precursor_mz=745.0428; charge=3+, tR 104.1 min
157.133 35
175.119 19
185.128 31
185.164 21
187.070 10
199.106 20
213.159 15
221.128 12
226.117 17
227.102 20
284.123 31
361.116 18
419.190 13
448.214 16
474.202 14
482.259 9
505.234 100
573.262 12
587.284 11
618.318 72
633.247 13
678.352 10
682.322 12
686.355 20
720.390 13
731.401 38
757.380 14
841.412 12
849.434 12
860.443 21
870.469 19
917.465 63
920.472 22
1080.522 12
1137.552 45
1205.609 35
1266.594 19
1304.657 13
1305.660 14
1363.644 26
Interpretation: VLC(+71.04)ADLLAPEGYGEIIGGSER, probability 70%
Interpreted peaks:
157.133 35 int LA-CO
175.119 19 y(1)
185.128 31 int LA
185.164 21 a(2)
187.070 10 int AD
199.106 20 int PE-CO
213.159 15 b(2)
221.128 12 unknown
226.117 17 unknown
227.102 20 int PE
284.123 31 int PEG
361.116 18 int C(+71.04)AD
419.190 13 unknown
448.214 16 y(4)
474.202 14 int LC(+71.04)AD
482.259 9 unknown
505.234 100 y(5)
573.262 12 b(5)
587.284 11 unknown
618.318 72 y(6)
633.247 13 int PEGYGE
678.352 10 unknown
682.322 12 y(13)^2
686.355 20 b(6)
720.390 13 unknown
731.401 38 y(7)
757.380 14 unknown
841.412 12 unknown
849.434 12 unknown
860.443 21 y(8)
870.469 19 b(8)
917.465 63 y(9)
920.472 22 unknown
1080.522 12 y(10)
1137.552 45 y(11)
1205.609 35 unknown
1266.594 19 y(12)
1304.657 13 unknown
1305.660 14 unknown
1363.644 26 y(13)

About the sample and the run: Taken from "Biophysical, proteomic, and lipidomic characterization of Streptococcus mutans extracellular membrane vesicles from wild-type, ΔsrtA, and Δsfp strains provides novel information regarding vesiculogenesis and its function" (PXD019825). This one is from Streptococcus mutans serotype C. The sample: material: cytoplasmic membrane; medium: Terleckyj defined medium; genotype: srtA deletion. The proteins underwent trypsin digestion. Spectra were acquired on Q Exactive HF.